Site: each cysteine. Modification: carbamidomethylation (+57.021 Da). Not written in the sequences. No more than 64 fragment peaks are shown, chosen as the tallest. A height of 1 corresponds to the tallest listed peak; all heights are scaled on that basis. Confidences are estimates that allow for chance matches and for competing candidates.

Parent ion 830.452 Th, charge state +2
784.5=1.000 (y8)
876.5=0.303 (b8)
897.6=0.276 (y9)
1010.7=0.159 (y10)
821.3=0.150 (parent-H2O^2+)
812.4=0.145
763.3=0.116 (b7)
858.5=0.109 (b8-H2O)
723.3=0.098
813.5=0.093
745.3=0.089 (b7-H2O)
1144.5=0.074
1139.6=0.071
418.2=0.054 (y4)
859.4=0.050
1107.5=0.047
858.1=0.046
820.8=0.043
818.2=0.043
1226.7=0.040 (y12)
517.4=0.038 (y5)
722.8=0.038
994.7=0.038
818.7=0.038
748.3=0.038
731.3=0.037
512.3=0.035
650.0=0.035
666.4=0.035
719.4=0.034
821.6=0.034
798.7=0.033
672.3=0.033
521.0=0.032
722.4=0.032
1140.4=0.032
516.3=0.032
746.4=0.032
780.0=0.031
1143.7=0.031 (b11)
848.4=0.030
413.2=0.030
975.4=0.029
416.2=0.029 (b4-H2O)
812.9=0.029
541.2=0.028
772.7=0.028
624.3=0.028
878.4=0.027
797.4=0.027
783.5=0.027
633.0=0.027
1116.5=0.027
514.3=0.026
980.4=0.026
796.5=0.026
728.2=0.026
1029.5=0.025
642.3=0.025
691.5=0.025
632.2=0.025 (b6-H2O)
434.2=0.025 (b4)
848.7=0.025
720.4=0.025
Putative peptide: SFAQSELLPGIVAATR
Confidence in the match: 90%
Other possibilities: none close
Modified residues: none
Monoisotopic mass: 1658.8992 Da
Matched intensity: 56%
Backbone bonds with an ion: 6 of 15
Protein: glutaryl-CoA dehydrogenase (ETF) (AB1Y20_018580, A0AB34JSN5)
Location: 75-90
Protein's organism: Prymnesium parvum
Order not shown by the fragments: S1-Q4, S5-E6, P9-I11, A13-R16

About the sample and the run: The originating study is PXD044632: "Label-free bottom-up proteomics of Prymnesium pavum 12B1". The sample was prepared from Prymnesium parvum. Sample details: strain: 12B1; material: lyophilized cell pellet; extract: tryptic peptides (urea/SDS lysate). Enzyme: trypsin. Instrument = Orbitrap Fusion; fragmentation = CID. Fragments were measured at unit resolution, so match them within 0.5 m/z.